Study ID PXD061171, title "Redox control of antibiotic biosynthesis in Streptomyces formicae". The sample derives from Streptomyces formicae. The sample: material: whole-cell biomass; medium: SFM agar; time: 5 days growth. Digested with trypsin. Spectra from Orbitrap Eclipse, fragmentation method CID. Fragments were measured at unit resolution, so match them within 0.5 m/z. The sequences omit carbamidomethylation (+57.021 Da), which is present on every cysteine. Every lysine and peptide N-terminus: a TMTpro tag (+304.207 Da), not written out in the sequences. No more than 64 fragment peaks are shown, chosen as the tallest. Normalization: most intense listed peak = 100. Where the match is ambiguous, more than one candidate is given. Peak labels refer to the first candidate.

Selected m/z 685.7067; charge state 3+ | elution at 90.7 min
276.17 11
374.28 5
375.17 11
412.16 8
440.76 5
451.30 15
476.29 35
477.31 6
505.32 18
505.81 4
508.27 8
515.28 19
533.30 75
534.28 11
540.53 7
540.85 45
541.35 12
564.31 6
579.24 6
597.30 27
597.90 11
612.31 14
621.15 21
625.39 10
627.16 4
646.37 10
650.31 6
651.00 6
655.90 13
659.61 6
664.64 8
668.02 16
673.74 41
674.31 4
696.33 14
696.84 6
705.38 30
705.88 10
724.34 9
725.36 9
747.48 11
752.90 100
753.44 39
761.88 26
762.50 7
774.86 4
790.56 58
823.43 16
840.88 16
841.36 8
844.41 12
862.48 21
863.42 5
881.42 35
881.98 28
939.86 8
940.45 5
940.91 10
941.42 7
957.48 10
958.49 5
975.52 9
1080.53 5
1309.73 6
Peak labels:
276.17 → y2
375.17 → y3
476.29 → y4
533.30 → y5
646.37 → y6
747.48 → y7
374.28 → y7(2+)
862.48 → y8
975.52 → y9
724.34 → b5
823.43 → b6
505.32 → b8(2+)
1080.53 → b9
540.85 → b9(2+)
597.30 → b10(2+)
705.38 → b12(2+)
761.88 → b13(2+)
790.56 → b14(2+)
841.36 → b15(2+)
940.91 → b17(2+)
844.41 → y8-18
752.90 → b13-18(2+)
881.42 → b16-18(2+)
625.39 → a4
696.33 → b12-18(2+) or a5
477.31 → y4 M+1
534.28 → y5 M+1
863.42 → y8 M+1
Assignment: AYGGAVGEALDTLGTVTR
Est. probability: 99%
Could also be: -
Mods: only the fixed ones; Chemical formula: C83[13C]7H148N22[15N]2O30; Precursor mass error: +0.7 ppm; Share of listed intensity explained: 61%; From protein: YigZ family protein (KY5_0437c, A0A291Q1S8); Residues: 115-132; Organism: Streptomyces formicae; Stretches of unproven order: A1-A5, G7-E8